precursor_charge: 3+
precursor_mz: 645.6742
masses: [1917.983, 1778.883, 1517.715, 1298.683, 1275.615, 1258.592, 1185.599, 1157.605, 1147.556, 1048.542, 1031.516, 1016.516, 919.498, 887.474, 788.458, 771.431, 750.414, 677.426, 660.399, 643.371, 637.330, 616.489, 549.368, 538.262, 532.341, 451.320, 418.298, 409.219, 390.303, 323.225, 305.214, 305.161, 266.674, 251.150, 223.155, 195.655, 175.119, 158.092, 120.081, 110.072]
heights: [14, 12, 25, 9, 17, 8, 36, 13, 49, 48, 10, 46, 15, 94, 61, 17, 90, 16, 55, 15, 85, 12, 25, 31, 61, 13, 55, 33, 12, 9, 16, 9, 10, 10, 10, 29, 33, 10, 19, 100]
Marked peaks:
y1+ +R	175.119
y3+ +SF	409.219
y4+ +E	538.262
y5+ +V	637.330
y6+ +L	750.414
y7+ +H	887.474
y8+ +E	1016.516
y9+ +M	1147.556
y10+ +Q	1275.615
y12+ +NQ	1517.715
b1+ +[TMTpro]-I	418.298
b2+ +N	532.341
b3+ +Q	660.399
b4+ +Q	788.458
b5+ +M	919.498
b6+ +E	1048.542
b7+ +H	1185.599
b8+ +L	1298.683
y1-NH3+	158.092
y2-NH3+	305.161
y10-NH3+	1258.592
b3-NH3+	643.371
b4-NH3+	771.431
b6-NH3+	1031.516
a1+	390.303
a7+	1157.605
internal HL-CO	223.155
internal HL	251.150
imm(H)	110.072
imm(F)	120.081
whole tag	305.214
First choice: [TMTpro]-INQQMEHLVESFR [almost certain, 99%]
Mods: a TMTpro tag on the N-terminus | Formula: C78[13C]7H136N22[15N]2O25S | Monoisotopic mass: 1934.0005 Da | Precursor error: +0.2 ppm | Intensity explained: 89% | Cleavages seen: 11 of 12 | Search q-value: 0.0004 | Protein match: RING-type E3 ubiquitin transferase (TRIM72, A0A9F5J0R4) | Order not fixed by the main ion series: S11-F12

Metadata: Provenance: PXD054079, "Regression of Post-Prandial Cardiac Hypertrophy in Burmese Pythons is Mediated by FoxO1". organism=Python bivittatus. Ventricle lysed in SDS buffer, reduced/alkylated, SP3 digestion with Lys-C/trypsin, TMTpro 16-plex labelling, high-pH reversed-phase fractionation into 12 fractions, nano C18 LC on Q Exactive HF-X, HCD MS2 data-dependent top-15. Experimental condition: material: heart ventricle tissue; mixed: pooled feeding timepoints (TMT multiplex). Enzyme used for proteolysis: trypsin. Tandem mass spectra were obtained on Q Exactive HF-X. Fragment m/z values are singly charged equivalents where a charge could be assigned, and as recorded otherwise.